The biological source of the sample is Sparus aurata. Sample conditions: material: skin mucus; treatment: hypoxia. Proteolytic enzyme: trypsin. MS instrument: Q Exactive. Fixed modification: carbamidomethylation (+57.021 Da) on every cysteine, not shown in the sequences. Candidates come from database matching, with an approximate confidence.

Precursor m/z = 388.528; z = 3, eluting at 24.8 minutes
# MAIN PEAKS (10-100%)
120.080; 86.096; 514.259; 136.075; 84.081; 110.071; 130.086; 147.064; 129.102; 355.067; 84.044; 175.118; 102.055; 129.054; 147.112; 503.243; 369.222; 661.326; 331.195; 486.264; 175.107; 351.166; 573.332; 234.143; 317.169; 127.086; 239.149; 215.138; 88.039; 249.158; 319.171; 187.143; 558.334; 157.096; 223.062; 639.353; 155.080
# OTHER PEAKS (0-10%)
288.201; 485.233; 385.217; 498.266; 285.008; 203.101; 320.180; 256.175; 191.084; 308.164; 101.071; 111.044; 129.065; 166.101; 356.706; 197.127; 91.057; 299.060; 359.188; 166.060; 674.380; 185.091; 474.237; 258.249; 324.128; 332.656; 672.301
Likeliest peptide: VREEFDGPSK (prob. 0.99)
Modifications: none
Formula: C50H78N14O18
Calculated monoisotopic mass: 1162.5619 Da
Share of listed intensity explained: 44%
Protein: Splicing factor proline/glutamine-rich (sfpq, A0A671YVS8)
Stretches of unproven order: V1-R2, D6-G7
Interpreted peaks:
b2-NH3++: 120.080
b4: 514.259
imm. K-NH3: 84.081
y1-NH3: 130.086
y1-H2O: 129.102
imm. E-H2O: 84.044
imm. E: 102.055
y1: 147.112
y5: 503.243
b5: 661.326
y3: 331.195
a4: 486.264
y2: 234.143
b2-NH3: 239.149
imm. D: 88.039
y3-H2O++: 157.096
y5-H2O: 485.233
b3: 385.217
b2: 256.175
y3++: 166.101